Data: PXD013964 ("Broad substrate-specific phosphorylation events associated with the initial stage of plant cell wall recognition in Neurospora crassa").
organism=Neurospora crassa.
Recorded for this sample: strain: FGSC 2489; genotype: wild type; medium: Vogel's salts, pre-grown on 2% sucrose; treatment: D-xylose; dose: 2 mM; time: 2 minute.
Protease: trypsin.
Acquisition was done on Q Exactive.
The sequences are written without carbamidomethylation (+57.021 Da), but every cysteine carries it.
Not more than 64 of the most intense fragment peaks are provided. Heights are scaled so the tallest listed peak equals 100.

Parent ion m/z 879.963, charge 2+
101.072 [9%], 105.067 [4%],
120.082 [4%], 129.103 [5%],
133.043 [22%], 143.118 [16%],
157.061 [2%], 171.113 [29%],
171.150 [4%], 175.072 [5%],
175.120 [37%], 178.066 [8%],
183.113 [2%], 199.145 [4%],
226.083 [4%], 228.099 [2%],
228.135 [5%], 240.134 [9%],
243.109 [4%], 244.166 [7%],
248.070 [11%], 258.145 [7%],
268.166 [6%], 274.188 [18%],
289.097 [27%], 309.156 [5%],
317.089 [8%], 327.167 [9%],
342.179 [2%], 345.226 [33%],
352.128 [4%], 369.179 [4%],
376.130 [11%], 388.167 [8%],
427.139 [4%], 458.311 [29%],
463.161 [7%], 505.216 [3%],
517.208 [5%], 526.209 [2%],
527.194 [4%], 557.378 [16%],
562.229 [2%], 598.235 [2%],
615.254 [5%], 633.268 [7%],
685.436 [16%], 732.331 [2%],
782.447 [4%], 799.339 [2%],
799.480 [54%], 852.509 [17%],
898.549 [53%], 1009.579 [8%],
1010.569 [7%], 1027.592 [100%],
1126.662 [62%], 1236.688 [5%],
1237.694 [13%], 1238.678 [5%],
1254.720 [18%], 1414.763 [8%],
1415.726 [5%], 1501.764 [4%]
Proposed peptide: VASSCQVEVNQVLAVR
Probability correct: 99%
Theoretical neutral mass: 1757.9094 Da; Matched intensity: 84%; Source protein: CTP synthase (pyr-7, Q7RZV2); Organism: Neurospora crassa; Observed mass: 1757.911 Da; Residues whose order the peaks leave open: V1-A2
What each peak is:
101.072 Imm-Q
133.043 Imm-C(cam)
143.118 a2
157.061 internal SS-H2O
171.113 b2
175.072 internal SS
175.120 y1
228.135 internal QV
240.134 b3-H2O
243.109 internal NQ
248.070 internal SC
258.145 b3
274.188 y2
289.097 internal CQ
327.167 b4-H2O
342.179 internal VNQ
345.226 y3
376.130 internal SCQ
388.167 internal CQV
458.311 y4
463.161 internal SSCQ
517.208 internal CQVE
557.378 y5
615.254 b6-H2O
633.268 b6
685.436 y6
732.331 b7
782.447 y7-NH3
799.480 y7
898.549 y8
1009.579 y9-H2O
1010.569 y9-NH3
1027.592 y9
1126.662 y10
1237.694 y11-NH3
1254.720 y11
1414.763 y12